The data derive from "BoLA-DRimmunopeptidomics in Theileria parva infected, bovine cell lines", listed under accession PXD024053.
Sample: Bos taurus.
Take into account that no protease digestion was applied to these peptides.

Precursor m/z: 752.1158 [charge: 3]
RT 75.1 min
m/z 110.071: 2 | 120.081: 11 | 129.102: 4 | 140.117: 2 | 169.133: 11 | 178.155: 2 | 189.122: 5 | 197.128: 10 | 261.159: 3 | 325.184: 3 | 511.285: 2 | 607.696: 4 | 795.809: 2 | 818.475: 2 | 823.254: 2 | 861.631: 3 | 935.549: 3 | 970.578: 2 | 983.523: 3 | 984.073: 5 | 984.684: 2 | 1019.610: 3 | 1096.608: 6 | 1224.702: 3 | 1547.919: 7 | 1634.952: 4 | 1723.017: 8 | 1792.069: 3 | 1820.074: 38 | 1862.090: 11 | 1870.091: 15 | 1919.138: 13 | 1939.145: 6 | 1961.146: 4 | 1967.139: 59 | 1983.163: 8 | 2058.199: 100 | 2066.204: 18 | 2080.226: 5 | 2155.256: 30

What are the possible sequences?
VPPVQVSPLIKLGRYSALFLG [confident]

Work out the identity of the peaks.
imm(F) = 120.081, a2+ = 169.133, y2+ = 189.122, b2+ = 197.128, internal-LF = 261.159, internal-PVQ = 325.184, internal-PVQVS = 511.285, y9+ = 983.523, y10+ = 1096.608, y11+ = 1224.702, y14+ = 1547.919, y15+ = 1634.952, y17+ = 1862.090, b18+ = 1919.138, y18+ = 1961.146, y19+ = 2058.199, b19+ = 2066.204, y20+ = 2155.256

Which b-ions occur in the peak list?
b2, b18 and b19.

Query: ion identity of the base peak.
The peak at m/z 2058.199 comes from y19+, that is, the last 19 residues (PVQVSPLIKLGRYSALFLG), charge 1+.